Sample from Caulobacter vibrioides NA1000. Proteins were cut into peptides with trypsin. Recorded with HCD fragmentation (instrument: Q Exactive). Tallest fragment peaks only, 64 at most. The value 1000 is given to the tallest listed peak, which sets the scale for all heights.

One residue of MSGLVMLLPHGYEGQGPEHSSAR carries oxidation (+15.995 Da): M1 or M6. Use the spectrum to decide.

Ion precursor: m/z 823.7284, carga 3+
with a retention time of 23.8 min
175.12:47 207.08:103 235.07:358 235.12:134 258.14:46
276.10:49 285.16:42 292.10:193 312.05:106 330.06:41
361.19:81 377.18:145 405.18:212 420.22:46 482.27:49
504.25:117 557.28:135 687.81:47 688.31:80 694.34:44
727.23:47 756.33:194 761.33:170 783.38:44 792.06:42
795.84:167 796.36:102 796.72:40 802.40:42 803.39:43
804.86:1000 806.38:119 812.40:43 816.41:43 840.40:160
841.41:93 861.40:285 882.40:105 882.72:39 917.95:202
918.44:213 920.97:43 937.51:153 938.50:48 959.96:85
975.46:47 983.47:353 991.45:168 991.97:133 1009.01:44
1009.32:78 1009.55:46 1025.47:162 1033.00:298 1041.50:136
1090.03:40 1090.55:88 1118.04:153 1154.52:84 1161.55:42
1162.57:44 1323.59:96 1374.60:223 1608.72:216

Ion(s) b2 at 235.07, y18 2+ at 983.47 and y19 2+ at 1033.00: match for M1, no match for M6. The modification lies on M1, hence M(ox)SGLVMLLPHGYEGQGPEHSSAR.

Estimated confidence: 99%
Fragment assignments: 175.12 y1; 207.08 a2; 235.07 b2; 235.12 PH internal; 258.14 SGL internal; 292.10 b3; 377.18 a4; 405.18 b4; 420.22 y4; 504.25 b5; 557.28 y5; 687.81 y13 2+; 688.31 y13 2+ isotope; 756.33 y14 2+; 783.38 y7; 795.84 y15-H2O 2+; 796.36 y15-NH3 2+; 804.86 y15 2+; 806.38 b15-H2O 2+; 840.40 y8; 861.40 y16 2+; 917.95 y17 2+; 983.47 y18 2+; 1025.47 y10; 1033.00 y19 2+; 1118.04 y21 2+; 1154.52 y11; 1161.55 y22 2+; 1374.60 y13; 1608.72 y15